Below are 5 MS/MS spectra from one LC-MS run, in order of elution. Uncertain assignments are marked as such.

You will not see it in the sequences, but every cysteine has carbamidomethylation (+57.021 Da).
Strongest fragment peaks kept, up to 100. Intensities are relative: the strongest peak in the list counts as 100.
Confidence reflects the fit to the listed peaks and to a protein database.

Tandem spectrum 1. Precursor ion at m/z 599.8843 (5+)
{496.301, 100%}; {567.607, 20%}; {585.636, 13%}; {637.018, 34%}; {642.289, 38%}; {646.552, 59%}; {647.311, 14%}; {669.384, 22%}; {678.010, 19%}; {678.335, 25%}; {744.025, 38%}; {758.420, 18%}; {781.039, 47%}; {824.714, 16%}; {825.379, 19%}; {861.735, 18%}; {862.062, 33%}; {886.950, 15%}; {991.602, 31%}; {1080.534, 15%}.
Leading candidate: ALIQDQS(+79.97)EEEEEEEKHPPKPAKPEK 50%
Ions assigned: 496.30 -> y9++; 669.38 -> y6+; 886.95 -> y15++; 991.60 -> y9+; 1080.53 -> y18++

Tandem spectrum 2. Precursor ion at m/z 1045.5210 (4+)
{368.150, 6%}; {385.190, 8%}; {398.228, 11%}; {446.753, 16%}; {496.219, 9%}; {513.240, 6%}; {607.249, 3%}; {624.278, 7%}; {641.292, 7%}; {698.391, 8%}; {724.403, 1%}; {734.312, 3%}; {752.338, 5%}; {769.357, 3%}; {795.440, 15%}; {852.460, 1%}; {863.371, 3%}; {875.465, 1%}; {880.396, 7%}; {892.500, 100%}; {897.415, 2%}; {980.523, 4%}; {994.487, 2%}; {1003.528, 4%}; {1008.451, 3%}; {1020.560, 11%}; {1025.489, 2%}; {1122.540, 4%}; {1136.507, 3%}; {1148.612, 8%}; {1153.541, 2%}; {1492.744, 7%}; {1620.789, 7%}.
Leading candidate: not identified

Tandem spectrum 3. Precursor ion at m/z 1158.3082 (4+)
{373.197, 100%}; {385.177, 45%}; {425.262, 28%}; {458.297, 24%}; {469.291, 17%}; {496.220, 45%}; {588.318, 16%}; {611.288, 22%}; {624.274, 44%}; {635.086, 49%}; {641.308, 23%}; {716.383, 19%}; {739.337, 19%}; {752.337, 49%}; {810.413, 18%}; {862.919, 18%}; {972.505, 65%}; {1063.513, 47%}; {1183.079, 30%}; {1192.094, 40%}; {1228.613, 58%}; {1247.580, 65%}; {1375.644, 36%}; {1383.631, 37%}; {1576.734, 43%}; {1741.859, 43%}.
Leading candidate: STAILPEQQQQQQQQQQQQQQQQQQQ(+0.98)QQQQQQQYHIR 10% or STAILPEQQQQQQQQQQQQQQQQQQ(+0.98)QQQQQQQQYHIR 10% or STAILPEQQQQQQQQQQQQQQQQQQQQ(+0.98)QQQQQQYHIR 5% or STAILPEQQQQQQQQQQQQQQQQQQQQQ(+0.98)QQQQQYHIR 5%
The site of the modification is ambiguous.
Ions assigned (first sequence): 425.26 -> y3+; 588.32 -> y4+; 716.38 -> y5+; 739.34 -> PEQQQQ internal; 862.92 -> y13-NH3++; 972.51 -> y7+; 1063.51 -> y16++; 1228.61 -> y9+; 1383.63 -> y21++; 1741.86 -> y13+

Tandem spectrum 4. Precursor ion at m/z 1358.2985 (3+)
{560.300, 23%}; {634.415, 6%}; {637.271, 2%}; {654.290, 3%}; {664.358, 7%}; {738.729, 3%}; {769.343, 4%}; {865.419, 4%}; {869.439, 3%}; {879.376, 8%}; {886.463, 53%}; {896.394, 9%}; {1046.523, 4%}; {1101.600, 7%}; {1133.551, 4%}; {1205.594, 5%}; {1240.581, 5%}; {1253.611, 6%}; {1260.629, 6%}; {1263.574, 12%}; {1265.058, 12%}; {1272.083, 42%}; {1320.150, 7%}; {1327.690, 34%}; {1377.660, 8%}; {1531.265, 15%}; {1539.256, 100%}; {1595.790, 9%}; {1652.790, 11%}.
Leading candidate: FYSQQNQPNLDTQSGPESLLNSQS(+79.97)PESKPQTPSQTK picked at isotope +2 30% or FYSQQNQPNLDTQSGPESLLNS(+79.97)QSPESKPQTPSQTK picked at isotope +2 10% or FYSQQNQPNLDTQSGPES(+79.97)LLNSQSPESKPQTPSQTK picked at isotope +2 10% or FYSQQNQPNLDTQS(+79.97)GPESLLNSQSPESKPQTPSQTK picked at isotope +2 5%
The site of the modification is ambiguous.
Ions assigned (first sequence): 560.30 -> y5+; 637.27 -> b5-NH3+; 654.29 -> b5+; 664.36 -> y12++; 869.44 -> y8-NH3+; 879.38 -> b7-NH3+; 886.46 -> y8+; 896.39 -> b7+; 1101.60 -> y10+; 1133.55 -> y20++; 1327.69 -> y12+; 1539.26 -> y29-H3PO4++

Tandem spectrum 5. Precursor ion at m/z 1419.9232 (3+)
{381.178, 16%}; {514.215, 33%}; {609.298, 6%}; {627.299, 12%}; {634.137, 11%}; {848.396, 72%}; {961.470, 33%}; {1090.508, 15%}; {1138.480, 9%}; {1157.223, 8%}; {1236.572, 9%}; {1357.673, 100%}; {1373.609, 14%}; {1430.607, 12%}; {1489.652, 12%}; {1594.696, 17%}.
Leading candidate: DPSVDITQDLVDES(+79.97)EEERFDDMSS(+79.97)PGLELPSCELSR picked at isotope +1 30% or DPSVDIT(+79.97)QDLVDESEEERFDDMSS(+79.97)PGLELPSCELSR picked at isotope +1 15% or DPSVDITQDLVDESEEERFDDMS(+79.97)S(+79.97)PGLELPSCELSR picked at isotope +1 5%
The site of the modification is ambiguous.
Ions assigned (first sequence): 381.18 -> b4-H2O+; 514.22 -> b5+; 609.30 -> b6-H2O+; 627.30 -> b6+; 848.40 -> y7+; 961.47 -> y8+; 1090.51 -> y9+; 1138.48 -> y19++; 1357.67 -> y12+; 1594.70 -> y14-NH3+

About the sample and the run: organism=Homo sapiens. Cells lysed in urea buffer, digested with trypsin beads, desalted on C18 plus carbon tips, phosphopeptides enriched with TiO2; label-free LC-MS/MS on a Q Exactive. Sample conditions: strain: HL-60; material: acute myeloid leukaemia cell line cells; health: acute myeloid leukaemia; treatment: cytarabine; dose: 2 µM; time: 2 h; extract: phosphopeptide enrichment (TiO2). The proteins underwent trypsin digestion. Instrument = Q Exactive.